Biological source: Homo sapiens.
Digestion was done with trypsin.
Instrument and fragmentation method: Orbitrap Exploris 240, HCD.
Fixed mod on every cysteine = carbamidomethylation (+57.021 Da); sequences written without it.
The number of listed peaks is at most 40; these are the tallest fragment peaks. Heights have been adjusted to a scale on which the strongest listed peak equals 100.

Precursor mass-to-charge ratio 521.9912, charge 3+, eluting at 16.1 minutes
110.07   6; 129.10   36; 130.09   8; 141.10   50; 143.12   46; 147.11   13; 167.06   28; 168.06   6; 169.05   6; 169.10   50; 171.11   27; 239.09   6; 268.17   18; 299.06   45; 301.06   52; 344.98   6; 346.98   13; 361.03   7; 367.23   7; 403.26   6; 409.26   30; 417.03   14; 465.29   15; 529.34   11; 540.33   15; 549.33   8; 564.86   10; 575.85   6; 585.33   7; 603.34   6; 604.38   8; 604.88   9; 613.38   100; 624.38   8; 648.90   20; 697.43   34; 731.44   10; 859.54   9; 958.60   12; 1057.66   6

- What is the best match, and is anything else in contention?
  VAPAPAVVKKQEAKK
P(correct): 99%
Also possible: -

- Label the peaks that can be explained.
  147.11 y1; 603.34 y5; 731.44 y6; 859.54 y7; 958.60 y8; 1057.66 y9; 529.34 y9++; 564.86 y10++; 613.38 y11++; 648.90 y12++; 697.43 y13++; 465.29 y13+++; 171.11 b2; 268.17 b3; 129.10 y1-H2O; 130.09 y1-NH3; 585.33 y5-H2O; 604.38 y11-H2O++; 143.12 a2; 141.10 int AP-CO; 169.10 int AP; 367.23 int PAVV; 604.88 y11-H2O++ M+1